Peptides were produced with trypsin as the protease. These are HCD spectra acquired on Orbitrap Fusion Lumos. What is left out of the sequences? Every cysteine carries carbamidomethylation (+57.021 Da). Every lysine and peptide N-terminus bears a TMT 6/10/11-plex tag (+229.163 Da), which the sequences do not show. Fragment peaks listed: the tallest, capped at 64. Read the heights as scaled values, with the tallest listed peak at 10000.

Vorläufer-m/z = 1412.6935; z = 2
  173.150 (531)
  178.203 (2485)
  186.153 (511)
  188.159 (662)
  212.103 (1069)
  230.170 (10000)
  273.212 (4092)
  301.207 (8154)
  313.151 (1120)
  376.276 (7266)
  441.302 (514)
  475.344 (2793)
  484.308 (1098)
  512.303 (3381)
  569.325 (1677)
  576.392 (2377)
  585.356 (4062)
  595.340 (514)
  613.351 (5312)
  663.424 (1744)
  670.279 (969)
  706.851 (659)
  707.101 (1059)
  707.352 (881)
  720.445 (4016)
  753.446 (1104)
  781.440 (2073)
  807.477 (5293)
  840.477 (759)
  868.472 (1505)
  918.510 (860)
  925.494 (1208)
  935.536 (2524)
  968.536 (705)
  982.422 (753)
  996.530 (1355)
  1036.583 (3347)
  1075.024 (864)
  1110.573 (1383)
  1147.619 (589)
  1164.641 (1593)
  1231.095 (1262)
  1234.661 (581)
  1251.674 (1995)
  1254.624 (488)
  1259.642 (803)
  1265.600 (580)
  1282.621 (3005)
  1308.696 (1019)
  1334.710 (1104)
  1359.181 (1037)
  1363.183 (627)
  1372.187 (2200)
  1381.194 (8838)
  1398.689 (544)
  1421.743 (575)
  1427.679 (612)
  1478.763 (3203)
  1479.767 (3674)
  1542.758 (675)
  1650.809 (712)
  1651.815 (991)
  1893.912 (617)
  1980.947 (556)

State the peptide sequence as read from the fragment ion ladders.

Converting the precursor at m/z 1412.6935 (2+) to neutral mass gives 2823.372 Da.

y series read C-terminus first; origin at water plus a proton (19.018):
y1 376.276: +357.258 = K(+229.16)
y2 475.344: +99.068 = V
y3 576.392: +101.048 = T
y4 663.424: +87.032 = S
y5 720.445: +57.021 = G
y6 807.477: +87.032 = S
y7 935.536: +128.059 = Q
y8 1036.583: +101.047 = T
y9 1164.641: +128.058 = Q
y10 1251.674: +87.033 = S
y(n) 1542.758: +291.084 = maybe C(+57.02) + M; order not shown
From the final y ion to the whole peptide (MH+): 1281.62 = a gap, left open

b series, read from the N-terminus, beginning at a proton (1.007):
b1 301.207: +300.200 = A with the terminal +229.16
b3 512.303: +211.096 = maybe N + P; order not shown
b4 613.351: +101.048 = T
b6 781.440: +168.089 = maybe A + P; order not shown
b7 868.472: +87.032 = S
b8 925.494: +57.022 = G
b9 996.530: +71.036 = A
b10 1110.573: +114.043 = N
b12 1282.621: +172.048 = maybe D + G; order not shown

Putting the steps together: A{211.096}T{168.089}SGAN{172.048}{291.084}SQTQSGSTVK. This is not a full sequence.

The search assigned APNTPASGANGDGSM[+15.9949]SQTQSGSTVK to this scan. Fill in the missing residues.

Gap 211.096 -> PN (211.096)
Gap 168.089 -> PA (168.090)
Gap 172.048 -> GD (172.048)
Gap 291.084 -> GSM[+15.9949] (291.089)
Whole peptide: calculated 2823.371 Da, measured 2823.372.

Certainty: 99%
Peaks accounted for: {"212.103": "internal-PN", "230.170": "intact tag", "273.212": "a1", "301.207": "b1", "313.151": "internal-PNT", "376.276": "y1", "475.344": "y2", "484.308": "a3", "512.303": "b3", "576.392": "y3", "585.356": "a4", "595.340": "b4-H2O", "613.351": "b4", "663.424": "y4", "720.445": "y5", "753.446": "a6", "781.440": "b6", "807.477": "y6", "840.477": "a7", "868.472": "b7", "918.510": "y7-NH3", "925.494": "b8", "935.536": "y7", "968.536": "a9", "996.530": "b9", "1036.583": "y8", "1110.573": "b10", "1147.619": "y9-NH3", "1164.641": "y9", "1251.674": "y10", "1254.624": "a12", "1265.600": "b12-NH3", "1282.621": "b12", "1334.710": "y11-CH4SO", "1421.743": "y12-CH4SO", "1478.763": "y13-CH4SO", "1479.767": "y13-CH4SO iso1", "1542.758": "y13", "1650.809": "y15-CH4SO", "1651.815": "y15-CH4SO iso1"}